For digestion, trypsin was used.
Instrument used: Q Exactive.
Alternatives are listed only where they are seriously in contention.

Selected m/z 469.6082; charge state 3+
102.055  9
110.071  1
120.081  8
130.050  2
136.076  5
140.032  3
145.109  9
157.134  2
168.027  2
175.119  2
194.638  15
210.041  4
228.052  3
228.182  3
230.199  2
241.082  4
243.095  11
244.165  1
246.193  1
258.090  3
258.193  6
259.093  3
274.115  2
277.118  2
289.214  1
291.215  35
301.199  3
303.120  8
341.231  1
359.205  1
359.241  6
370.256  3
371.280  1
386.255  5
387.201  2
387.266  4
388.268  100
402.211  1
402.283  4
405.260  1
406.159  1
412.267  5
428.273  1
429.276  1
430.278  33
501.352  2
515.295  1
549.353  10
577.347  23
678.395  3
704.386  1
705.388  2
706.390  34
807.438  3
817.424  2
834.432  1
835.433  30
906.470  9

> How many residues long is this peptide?
It contains 10 residues.

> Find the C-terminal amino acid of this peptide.
That is lysine (K).

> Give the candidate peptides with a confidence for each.
[iTRAQ4plex]-LTAFEEAIPK[iTRAQ4plex] [near certain, 99%]

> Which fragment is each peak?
[(102.055, "E immonium"), (120.081, "F immonium"), (145.109, "tag ion"), (194.638, "y2^2"), (230.199, "a1"), (241.082, "internal EE-H2O"), (258.193, "b1"), (259.093, "internal EE"), (277.118, "internal FE"), (291.215, "y1"), (341.231, "b2-H2O"), (359.241, "b2"), (370.256, "y2-H2O"), (388.268, "y2"), (402.283, "a3"), (406.159, "internal FEE"), (412.267, "b3-H2O"), (430.278, "b3"), (501.352, "y3"), (549.353, "a4"), (577.347, "b4"), (678.395, "a5"), (706.390, "b5"), (807.438, "a6"), (817.424, "b6-H2O"), (835.433, "b6"), (906.470, "b7")]

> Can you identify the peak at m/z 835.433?
m/z 835.433: b6, the first 6 residues (LTAFEE), charge 1+.

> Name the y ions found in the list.
y1, y2 and y3.

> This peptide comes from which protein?
Aspartyl aminopeptidase (Dnpep, Q9Z2W0), residues 328 to 337 (other genes whose proteins hold it: 1).